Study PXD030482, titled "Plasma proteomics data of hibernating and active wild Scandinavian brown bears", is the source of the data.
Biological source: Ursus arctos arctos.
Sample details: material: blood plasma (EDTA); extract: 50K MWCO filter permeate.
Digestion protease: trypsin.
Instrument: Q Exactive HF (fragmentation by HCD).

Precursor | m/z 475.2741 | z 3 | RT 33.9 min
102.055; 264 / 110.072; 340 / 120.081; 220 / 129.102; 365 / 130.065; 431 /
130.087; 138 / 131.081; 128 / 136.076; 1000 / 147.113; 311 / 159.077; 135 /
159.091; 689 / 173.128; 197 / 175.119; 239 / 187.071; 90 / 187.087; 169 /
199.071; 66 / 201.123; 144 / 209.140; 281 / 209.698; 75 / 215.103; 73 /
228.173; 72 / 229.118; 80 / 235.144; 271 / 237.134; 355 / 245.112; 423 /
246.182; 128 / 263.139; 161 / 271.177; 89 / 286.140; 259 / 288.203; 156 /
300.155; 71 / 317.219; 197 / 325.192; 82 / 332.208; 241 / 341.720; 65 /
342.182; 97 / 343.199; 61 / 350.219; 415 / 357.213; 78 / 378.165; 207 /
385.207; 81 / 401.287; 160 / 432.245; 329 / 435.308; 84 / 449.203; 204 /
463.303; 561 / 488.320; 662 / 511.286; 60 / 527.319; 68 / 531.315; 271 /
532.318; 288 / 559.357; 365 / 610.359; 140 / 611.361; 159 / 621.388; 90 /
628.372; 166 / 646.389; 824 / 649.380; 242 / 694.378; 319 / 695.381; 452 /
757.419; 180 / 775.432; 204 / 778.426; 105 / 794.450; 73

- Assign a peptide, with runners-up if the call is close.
  HVILWESASLLR (confidence 99%)

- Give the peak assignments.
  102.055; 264 [imm E] / 110.072; 340 [imm H] / 120.081; 220 [unassigned] / 129.102; 365 [unassigned] / 130.065; 431 [unassigned] /
130.087; 138 [unassigned] / 131.081; 128 [int SA-CO] / 136.076; 1000 [unassigned] / 147.113; 311 [unassigned] / 159.077; 135 [int SA] /
159.091; 689 [imm W] / 173.128; 197 [int SL-CO] / 175.119; 239 [y1+] / 187.071; 90 [unassigned] / 187.087; 169 [unassigned] /
199.071; 66 [unassigned] / 201.123; 144 [int SL] / 209.140; 281 [a2+] / 209.698; 75 [unassigned] / 215.103; 73 [unassigned] /
228.173; 72 [unassigned] / 229.118; 80 [unassigned] / 235.144; 271 [unassigned] / 237.134; 355 [b2+] / 245.112; 423 [unassigned] /
246.182; 128 [unassigned] / 263.139; 161 [unassigned] / 271.177; 89 [y2-NH3+] / 286.140; 259 [unassigned] / 288.203; 156 [y2+] /
300.155; 71 [unassigned] / 317.219; 197 [unassigned] / 325.192; 82 [b5++] / 332.208; 241 [b3-H2O+] / 341.720; 65 [unassigned] /
342.182; 97 [unassigned] / 343.199; 61 [unassigned] / 350.219; 415 [b3+] / 357.213; 78 [unassigned] / 378.165; 207 [unassigned] /
385.207; 81 [unassigned] / 401.287; 160 [y3+] / 432.245; 329 [unassigned] / 435.308; 84 [a4+] / 449.203; 204 [unassigned] /
463.303; 561 [b4+] / 488.320; 662 [y4+] / 511.286; 60 [unassigned] / 527.319; 68 [unassigned] / 531.315; 271 [unassigned] /
532.318; 288 [unassigned] / 559.357; 365 [y5+] / 610.359; 140 [unassigned] / 611.361; 159 [unassigned] / 621.388; 90 [a5+] /
628.372; 166 [y6-H2O+] / 646.389; 824 [y6+] / 649.380; 242 [b5+] / 694.378; 319 [unassigned] / 695.381; 452 [unassigned] /
757.419; 180 [y7-H2O+] / 775.432; 204 [y7+] / 778.426; 105 [b6+] / 794.450; 73 [unassigned]
Likely also present: VKDLATVYVDAVK [z=3] - 147.113 y1+ | 246.182 y2+ | 317.219 y3+ | 343.199 b3+ | 432.245 y4+ | 527.319 b5+ | 531.315 y5+ | 694.378 y6+